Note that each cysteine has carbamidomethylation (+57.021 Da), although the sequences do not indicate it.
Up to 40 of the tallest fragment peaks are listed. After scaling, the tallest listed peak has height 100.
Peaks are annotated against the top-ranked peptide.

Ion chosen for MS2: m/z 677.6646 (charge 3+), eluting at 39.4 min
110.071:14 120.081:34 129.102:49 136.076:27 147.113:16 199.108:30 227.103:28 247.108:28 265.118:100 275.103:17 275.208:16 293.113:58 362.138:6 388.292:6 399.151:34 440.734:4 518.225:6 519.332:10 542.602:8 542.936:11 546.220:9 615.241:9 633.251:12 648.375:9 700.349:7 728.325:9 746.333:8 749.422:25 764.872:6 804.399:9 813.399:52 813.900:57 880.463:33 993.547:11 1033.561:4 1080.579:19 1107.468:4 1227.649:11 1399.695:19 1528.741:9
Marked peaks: 147.113 y1 +K, 275.208 y2 +K, 388.292 y3 +L, 519.332 y4 +M, 648.375 y5 +E, 749.422 y6 +T, 880.463 y7 +M, 440.734 y7^2, 993.547 y8 +I, 1080.579 y9 +S, 1227.649 y10 +F, 1399.695 y12 +GD, 700.349 y12^2, 1528.741 y13 +E, 764.872 y13^2, 813.399 y14^2 +P, 542.602 y14^3, 293.113 b2 +EY, 129.102 y1-18, 804.399 y14-18^2, 275.103 b2-18, 265.118 a2, 199.108 internal PE-28, 227.103 internal PE, 362.138 internal MTE, 399.151 internal PEGD, 546.220 internal PEGDF, 633.251 internal PEGDFS, 120.081 Imm-F, 136.076 Imm-Y, 542.936 y14^3+i, 813.900 y14^2+i
Hits:
  EYLPEGDFSIMTEMLKK [99%]
PTMs: none
Theoretical neutral mass: 2029.9741 Da
Precursor mass error: -1.0 ppm
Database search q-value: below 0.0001
Taxon: Homo sapiens
Order not fixed by the main ion series: E1-Y2, G6-D7

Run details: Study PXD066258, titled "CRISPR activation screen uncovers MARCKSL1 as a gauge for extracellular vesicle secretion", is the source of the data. The sample comes from Homo sapiens. The peptides result from digestion with trypsin. Which fragmentation method? HCD.